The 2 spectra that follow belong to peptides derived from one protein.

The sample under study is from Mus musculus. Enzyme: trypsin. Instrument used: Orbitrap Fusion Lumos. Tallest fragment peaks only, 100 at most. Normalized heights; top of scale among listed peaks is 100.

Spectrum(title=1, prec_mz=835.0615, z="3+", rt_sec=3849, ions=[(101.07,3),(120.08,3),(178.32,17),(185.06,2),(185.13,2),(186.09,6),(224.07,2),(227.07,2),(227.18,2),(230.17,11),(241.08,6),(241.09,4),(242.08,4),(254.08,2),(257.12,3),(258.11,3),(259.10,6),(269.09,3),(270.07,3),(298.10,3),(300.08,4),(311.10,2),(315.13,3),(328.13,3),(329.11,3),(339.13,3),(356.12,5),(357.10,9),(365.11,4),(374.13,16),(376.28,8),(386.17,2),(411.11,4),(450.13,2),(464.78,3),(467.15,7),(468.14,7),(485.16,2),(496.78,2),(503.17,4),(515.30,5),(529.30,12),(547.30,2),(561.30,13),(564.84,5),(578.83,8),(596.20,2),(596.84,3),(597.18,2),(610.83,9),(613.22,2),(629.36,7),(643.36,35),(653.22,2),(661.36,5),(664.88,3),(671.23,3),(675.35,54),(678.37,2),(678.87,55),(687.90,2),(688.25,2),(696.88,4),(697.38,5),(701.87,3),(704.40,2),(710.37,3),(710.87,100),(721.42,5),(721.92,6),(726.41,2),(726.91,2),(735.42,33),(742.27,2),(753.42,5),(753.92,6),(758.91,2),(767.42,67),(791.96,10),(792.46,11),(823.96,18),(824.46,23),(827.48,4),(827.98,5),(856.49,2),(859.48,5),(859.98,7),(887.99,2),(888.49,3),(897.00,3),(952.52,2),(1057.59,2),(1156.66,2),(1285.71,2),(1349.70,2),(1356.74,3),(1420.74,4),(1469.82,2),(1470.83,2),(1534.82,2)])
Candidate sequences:
- [TMT6plex]-M[Oxidation]K[TMT6plex]EEEVEALLAGQEDS[Phospho]NG	near certain
Assigned peaks:
mz,ion
710.87,b8(2+)
767.42,b9(2+)
675.35,b7(2+)
824.46,b10(2+)+i
823.96,b10(2+)
374.13,y4-98
561.30,b5(2+)
230.17,whole tag
610.83,b6(2+)
859.98,b11(2+)+i
259.10,y3-98
859.48,b11(2+)
1420.74,b8
503.17,y5-98
101.07,immonium Q
1356.74,b8-64
257.12,internal-AGQ
315.13,internal-GQE
888.49,b12(2+)+i
701.87,b8-18(2+)
1285.71,b7-64
887.99,b12(2+)
1057.59,b5-64
688.25,y7-98
1470.83,b9-64+i
1349.70,b7
496.78,b4(2+)
1469.82,b9-64
386.17,internal-AGQE
1156.66,b6-64

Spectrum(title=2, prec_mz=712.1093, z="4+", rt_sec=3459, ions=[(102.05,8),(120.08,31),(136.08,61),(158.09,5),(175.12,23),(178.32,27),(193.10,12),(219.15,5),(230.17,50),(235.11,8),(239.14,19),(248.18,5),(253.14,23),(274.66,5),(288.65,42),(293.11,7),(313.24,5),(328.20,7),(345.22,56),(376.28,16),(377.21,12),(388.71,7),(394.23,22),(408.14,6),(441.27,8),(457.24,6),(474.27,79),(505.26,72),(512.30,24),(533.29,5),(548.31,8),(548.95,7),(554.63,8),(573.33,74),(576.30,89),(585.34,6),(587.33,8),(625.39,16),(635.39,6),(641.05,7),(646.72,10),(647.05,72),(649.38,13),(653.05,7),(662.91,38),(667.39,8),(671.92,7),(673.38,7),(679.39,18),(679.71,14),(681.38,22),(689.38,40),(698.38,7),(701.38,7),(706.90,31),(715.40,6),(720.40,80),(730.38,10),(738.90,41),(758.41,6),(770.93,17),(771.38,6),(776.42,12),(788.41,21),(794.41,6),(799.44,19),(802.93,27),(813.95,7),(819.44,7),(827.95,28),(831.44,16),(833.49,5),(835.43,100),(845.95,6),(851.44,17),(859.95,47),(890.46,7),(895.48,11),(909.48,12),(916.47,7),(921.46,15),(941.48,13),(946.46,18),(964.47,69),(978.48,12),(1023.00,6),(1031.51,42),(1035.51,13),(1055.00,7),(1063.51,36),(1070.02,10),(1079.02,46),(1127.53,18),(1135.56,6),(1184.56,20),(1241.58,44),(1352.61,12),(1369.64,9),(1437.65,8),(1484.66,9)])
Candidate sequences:
- [TMT6plex]-M[Oxidation]QAISNNK[TMT6plex]DQGGYEDFVEGLR	near certain
Assigned peaks:
mz,ion
835.43,y7
576.30,b3
720.40,y6
474.27,y4
573.33,y5
505.26,b2
964.47,y8
136.08,immonium Y
345.22,y3
230.17,whole tag
859.95,b12(2+)
1079.02,y17(2+)
1241.58,y11
738.90,b9(2+)
689.38,b4
1063.51,b15(2+)
120.08,immonium F
802.93,b10(2+)
512.30,b3-64
175.12,y1
681.38,b8(2+)
1184.56,y10
1127.53,y9
946.46,y8-18
851.44,b12-17(2+)
831.44,b11(2+)
625.39,b4-64
921.46,y14(2+)
1035.51,y16(2+)
941.48,b13(2+)
1352.61,y12-17
377.21,b1
978.48,y15(2+)
776.42,b5
730.38,b9-17(2+)
1070.02,y17-18(2+)
1369.64,y12
1484.66,y13
441.27,b2-64
548.31,a3
102.05,immonium E
587.33,internal-NK[TMT6plex]D
701.38,internal-NNK[TMT6plex]D
328.20,y3-17
1055.00,b15-17(2+)
673.38,internal-SNNK[TMT6plex]
293.11,internal-YE
890.46,b6
1135.56,y18(2+)
457.24,y4-17
758.41,b5-18
408.14,internal-YED
715.40,internal-NK[TMT6plex]DQ
794.41,b10-17(2+)
158.09,y1-17

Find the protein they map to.
Myosin light chain 1/3, skeletal muscle isoform (Myl1, P05977).

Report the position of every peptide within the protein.
MQAISNNKDQGGYEDFVEGLR (111-131), MKEEEVEALLAGQEDSNG (157-174).

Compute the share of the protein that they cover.
A total of 39 of 188 residues (21%).